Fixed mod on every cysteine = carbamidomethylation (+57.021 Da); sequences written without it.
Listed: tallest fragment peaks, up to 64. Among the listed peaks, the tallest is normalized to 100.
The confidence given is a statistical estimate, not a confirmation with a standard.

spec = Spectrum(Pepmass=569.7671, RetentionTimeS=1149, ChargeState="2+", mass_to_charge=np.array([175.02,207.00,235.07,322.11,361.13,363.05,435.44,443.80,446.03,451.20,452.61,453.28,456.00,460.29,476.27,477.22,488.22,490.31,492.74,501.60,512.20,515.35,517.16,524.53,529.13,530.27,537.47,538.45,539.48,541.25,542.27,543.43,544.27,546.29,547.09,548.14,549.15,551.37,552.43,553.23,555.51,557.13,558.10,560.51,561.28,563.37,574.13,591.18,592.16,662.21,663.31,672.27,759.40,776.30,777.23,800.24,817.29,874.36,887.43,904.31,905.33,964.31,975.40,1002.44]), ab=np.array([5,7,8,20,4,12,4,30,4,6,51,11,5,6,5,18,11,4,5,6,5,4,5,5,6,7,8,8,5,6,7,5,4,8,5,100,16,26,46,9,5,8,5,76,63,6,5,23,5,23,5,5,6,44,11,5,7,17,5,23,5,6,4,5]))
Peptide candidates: {"YAQNNPEFR": "99%"}
Mods: none | Elemental formula: C50H71N15O16 | Theoretical neutral mass: 1137.5203 Da | Precursor mass error: -0.6 ppm | Cleavages seen: 8 of 8 | Observed mass: 1137.520 Da | Peptide ends: one end was not made by the enzyme | Order taken from the database: none
Interpreted peaks:
175.02 → y_1
322.11 → y_2
451.20 → y_3
548.14 → y_4
662.21 → y_5
776.30 → y_6
904.31 → y_7
452.61 → y_7++
975.40 → y_8
488.22 → y_8++
235.07 → b_2
363.05 → b_3
477.22 → b_4
591.18 → b_5
817.29 → b_7
964.31 → b_8
530.27 → y_4-H2O
887.43 → y_7-NH3
443.80 → y_7-H2O++
574.13 → b_5-NH3
800.24 → b_7-NH3
207.00 → a_2
560.51 → p-H2O++
549.15 → y_4 M+1
592.16 → b_5 M+1
663.31 → y_5 M+1
777.23 → y_6 M+1
905.33 → y_7 M+1

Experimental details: Conditions of this sample: run type: standard; material: synthetic tryptic peptide pool. Which instrument and fragmentation? Orbitrap Fusion ETD and CID. MS2 resolution: low (0.5 m/z tolerance). Origin: chemical peptide synthesis.